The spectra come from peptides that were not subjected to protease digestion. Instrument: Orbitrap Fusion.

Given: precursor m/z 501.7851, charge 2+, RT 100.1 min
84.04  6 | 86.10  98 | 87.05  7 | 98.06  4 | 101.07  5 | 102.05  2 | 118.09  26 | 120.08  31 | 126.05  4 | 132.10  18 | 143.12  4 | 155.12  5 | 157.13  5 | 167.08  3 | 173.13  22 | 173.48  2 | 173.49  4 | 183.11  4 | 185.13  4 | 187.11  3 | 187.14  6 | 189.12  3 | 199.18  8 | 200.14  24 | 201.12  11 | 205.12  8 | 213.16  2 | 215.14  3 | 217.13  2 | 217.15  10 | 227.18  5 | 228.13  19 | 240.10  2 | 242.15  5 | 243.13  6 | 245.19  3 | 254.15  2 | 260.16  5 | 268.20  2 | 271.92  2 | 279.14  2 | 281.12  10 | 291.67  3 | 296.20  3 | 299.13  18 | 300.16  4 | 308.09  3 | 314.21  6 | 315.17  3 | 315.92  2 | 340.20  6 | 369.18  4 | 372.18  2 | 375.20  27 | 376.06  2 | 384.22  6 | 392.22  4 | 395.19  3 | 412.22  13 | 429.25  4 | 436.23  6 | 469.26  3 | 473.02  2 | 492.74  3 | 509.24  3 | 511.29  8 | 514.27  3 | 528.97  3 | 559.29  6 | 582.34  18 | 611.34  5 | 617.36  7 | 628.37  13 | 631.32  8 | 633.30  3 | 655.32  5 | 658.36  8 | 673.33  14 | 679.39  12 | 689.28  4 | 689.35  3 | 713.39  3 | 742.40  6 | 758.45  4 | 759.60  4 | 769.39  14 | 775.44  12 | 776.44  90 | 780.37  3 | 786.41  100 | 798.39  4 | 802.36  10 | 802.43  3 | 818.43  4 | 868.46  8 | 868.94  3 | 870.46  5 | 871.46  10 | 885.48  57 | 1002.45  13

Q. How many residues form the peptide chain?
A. 9 residues in total.

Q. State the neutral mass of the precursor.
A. Take the m/z, subtract 1.00728, multiply what remains by 2, and you get 1001.556 Da.

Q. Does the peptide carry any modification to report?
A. No reportable modification.

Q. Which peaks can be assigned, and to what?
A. 118.09: y1, 217.15: y2, 628.37: y6, 775.44: y7, 228.13: b2, 375.20: b3, 559.29: b5, 673.33: b6, 786.41: b7, 885.48: b8, 611.34: y6-NH3, 655.32: b6-H2O, 769.39: b7-NH3, 868.46: b8-NH3, 87.05: a1, 200.14: a2, 213.16: internal LV, 281.12: internal PSN-H2O, 299.13: internal PSN, 315.17: internal SNL, 412.22: internal PSNL, 511.29: internal PSNLV, 86.10: imm(L/I), 120.08: imm(F)

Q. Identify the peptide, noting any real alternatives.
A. NLFPSNLVV
Posterior probability: 98%

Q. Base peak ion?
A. m/z 786.41, ion b7, the first 7 residues (NLFPSNL), charge 1+.